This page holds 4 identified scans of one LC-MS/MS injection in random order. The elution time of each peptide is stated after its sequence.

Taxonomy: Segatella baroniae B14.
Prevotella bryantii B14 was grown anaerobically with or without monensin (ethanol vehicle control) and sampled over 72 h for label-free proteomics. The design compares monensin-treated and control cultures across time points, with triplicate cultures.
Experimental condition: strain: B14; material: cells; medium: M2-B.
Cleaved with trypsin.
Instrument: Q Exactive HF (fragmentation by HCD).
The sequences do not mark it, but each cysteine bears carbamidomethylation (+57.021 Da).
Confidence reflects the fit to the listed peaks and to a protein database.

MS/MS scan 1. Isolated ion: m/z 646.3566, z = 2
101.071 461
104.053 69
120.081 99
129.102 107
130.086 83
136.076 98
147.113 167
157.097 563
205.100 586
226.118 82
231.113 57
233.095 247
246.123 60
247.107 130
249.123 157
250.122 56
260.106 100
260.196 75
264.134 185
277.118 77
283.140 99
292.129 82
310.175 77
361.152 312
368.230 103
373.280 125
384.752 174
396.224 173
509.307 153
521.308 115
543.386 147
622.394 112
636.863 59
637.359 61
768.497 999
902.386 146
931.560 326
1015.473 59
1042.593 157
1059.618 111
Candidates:
1. TMQYPQGILLK | 0.99
Fragment assignments: imm. Q 101.07, imm. M 104.05, y1-H2O 129.10, y1-NH3 130.09, imm. Y 136.08, y1 147.11, a2 205.10, internal PQ 226.12, b2 233.10, internal MQ 260.11, y2 260.20, internal QY-CO 264.13, internal PQG 283.14, internal QY 292.13, b3 361.15, y3 373.28, y7 2+ 384.75, internal PQGI 396.22, internal PQGIL 509.31, y5 543.39, internal PQGILL 622.39, y7 768.50, y8 931.56, y9-NH3 1042.59, y9 1059.62
Eluted at 63.3 min

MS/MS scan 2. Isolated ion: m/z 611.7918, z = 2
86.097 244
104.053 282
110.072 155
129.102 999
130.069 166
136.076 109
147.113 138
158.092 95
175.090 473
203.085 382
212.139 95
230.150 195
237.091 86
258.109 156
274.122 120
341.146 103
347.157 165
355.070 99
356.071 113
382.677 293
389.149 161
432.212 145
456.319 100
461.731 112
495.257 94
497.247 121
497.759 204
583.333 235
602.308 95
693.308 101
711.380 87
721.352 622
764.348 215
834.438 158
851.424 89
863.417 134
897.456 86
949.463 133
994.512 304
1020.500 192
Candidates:
1. MAADLPENYAK | 0.99
Fragment assignments: imm. L/I 86.10, imm. M 104.05, y1-H2O 129.10, imm. Y 136.08, y1 147.11, a2 175.09, b2 203.09, internal AAD 258.11, b3 274.12, internal PEN 341.15, b4 389.15, y4 495.26, y6 721.35, y7 834.44, y8 949.46, y9 1020.50
Eluted at 48.1 min

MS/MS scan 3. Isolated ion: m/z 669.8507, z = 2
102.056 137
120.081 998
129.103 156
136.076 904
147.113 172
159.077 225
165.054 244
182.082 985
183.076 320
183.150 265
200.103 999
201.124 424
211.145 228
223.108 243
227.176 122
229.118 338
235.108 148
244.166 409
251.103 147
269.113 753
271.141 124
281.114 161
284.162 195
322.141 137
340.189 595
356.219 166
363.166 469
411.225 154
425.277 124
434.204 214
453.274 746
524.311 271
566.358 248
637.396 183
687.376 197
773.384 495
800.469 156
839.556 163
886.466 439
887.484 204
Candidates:
1. AQYAPIELIASY | 0.99
Fragment assignments: imm. E 102.06, imm. Y 136.08, internal AS 159.08, y1 182.08, b2-NH3 183.08, internal PI-CO 183.15, b2 200.10, internal PI 211.15, internal LI 227.18, internal YA 235.11, y2-H2O 251.10, y2 269.11, y3-H2O 322.14, internal PIE 340.19, internal IEL 356.22, b3 363.17, internal APIE 411.23, b4 434.20, internal PIEL 453.27, internal PIELI 566.36, internal PIELIA 637.40, b7 773.38, b8 886.47, y8-H2O 887.48
Eluted at 82.4 min

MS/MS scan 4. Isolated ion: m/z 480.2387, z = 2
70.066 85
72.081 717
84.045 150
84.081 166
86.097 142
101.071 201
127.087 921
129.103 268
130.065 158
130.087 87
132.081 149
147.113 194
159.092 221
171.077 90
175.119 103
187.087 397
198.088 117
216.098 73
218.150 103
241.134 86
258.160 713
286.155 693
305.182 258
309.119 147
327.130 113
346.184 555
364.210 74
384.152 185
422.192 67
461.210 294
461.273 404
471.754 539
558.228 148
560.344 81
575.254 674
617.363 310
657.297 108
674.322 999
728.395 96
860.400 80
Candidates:
1. VWVNN[Deamidated]GNR | 0.98
Fragment assignments: imm. V 72.08, imm. W 159.09, y1 175.12, a2 258.16, b2 286.16, y3 346.18, y7-NH3 2+ 422.19, y4 461.21, y5-NH3 558.23, y5 575.25, y6-NH3 657.30, y6 674.32, y7 860.40
Eluted at 34.5 min